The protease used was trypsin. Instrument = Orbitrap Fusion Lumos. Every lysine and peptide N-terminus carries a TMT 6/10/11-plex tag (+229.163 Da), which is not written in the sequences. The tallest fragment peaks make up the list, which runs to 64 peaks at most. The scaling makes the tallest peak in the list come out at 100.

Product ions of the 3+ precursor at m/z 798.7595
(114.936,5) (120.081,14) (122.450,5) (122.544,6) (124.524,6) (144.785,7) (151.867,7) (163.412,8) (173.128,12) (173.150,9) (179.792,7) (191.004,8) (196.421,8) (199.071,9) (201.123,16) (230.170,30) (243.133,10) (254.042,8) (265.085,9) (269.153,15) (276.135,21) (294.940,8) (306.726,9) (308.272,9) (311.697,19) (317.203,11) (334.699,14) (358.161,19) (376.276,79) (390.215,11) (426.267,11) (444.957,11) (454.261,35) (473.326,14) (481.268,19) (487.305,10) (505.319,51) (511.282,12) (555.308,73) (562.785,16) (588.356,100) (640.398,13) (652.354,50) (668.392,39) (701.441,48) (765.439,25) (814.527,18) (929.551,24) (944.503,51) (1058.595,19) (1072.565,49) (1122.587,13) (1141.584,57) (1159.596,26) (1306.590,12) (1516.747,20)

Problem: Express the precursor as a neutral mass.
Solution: In daltons, 2393.257, from (m/z − 1.00728) × 3.

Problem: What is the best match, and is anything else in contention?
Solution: SHTLEFQSLEDLIM[Oxidation]EK (confident)

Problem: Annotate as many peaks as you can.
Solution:
  588.356 y3-64
  376.276 y1
  555.308 b3
  1141.584 b8-18
  944.503 b6
  505.319 y2
  652.354 y3
  1072.565 b7
  701.441 y4-64
  668.392 b4
  454.261 b2
  230.170 whole tag
  1159.596 b8
  765.439 y4
  929.551 y6-64
  276.135 int FQ
  1516.747 b11
  1058.595 y7-64
  358.161 int LED
  814.527 y5-64
  201.123 int SL
  269.153 b3-18(2+)
  120.081 imm F
  334.699 b4(2+)
  1122.587 y7
  640.398 a4
  173.128 int SL-28
  426.267 a2
  317.203 b1
  390.215 b5-18(2+)
  243.133 int LE
  487.305 y2-18

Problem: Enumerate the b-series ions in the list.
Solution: b1, b2, b3, b4, b6, b7, b8 and b11.

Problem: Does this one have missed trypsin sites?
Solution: None were missed.